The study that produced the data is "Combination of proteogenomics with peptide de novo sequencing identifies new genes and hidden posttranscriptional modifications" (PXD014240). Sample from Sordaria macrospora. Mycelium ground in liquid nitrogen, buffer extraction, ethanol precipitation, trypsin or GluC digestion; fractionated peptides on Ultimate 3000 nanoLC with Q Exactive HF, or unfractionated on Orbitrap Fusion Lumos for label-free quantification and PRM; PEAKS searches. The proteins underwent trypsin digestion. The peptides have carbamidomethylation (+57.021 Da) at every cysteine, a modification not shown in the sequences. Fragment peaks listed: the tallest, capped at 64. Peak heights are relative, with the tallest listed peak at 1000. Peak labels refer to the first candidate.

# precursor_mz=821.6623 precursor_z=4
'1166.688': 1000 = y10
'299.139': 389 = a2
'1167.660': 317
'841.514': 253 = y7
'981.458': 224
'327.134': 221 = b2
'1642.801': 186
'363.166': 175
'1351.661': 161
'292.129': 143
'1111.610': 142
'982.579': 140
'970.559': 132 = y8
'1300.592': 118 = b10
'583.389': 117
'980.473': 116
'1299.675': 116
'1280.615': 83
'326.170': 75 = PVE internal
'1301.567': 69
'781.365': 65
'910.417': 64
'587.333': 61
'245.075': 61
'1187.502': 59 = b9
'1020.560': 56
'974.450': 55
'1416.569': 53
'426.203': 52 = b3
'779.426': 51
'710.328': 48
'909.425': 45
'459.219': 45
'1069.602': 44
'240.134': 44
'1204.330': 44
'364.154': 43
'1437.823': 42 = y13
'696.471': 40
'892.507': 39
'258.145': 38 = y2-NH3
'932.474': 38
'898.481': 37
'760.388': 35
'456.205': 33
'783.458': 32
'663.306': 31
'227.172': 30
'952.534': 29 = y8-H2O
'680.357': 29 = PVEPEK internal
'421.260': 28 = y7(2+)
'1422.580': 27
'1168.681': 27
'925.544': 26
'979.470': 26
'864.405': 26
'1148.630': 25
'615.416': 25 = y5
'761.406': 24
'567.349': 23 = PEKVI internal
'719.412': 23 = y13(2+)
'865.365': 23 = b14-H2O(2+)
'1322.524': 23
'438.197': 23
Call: YYVM[Oxidation]DDDRIICASEVGTIPVEPEKVIQK, high
Modifications: oxidation on M4
Calculated monoisotopic mass: 3282.6152 Da
Precursor mass error: +1.5 ppm
Explained intensity: 44%
Cleavages seen: 9 of 27
Organism: Sordaria macrospora
Observed mass: 3282.620 Da
Residues the ladder does not order: M4-I9, C11-V15, G16-I18, P19-V20, P22-E23, K24-K28
Further peaks fit a co-eluting peptide: EDVGMEGNDLPIVVR (2+, m/z 821.91): b2 245.075, y5 583.389, y6 696.471, y8 925.544, y10 1111.610, y12 1299.675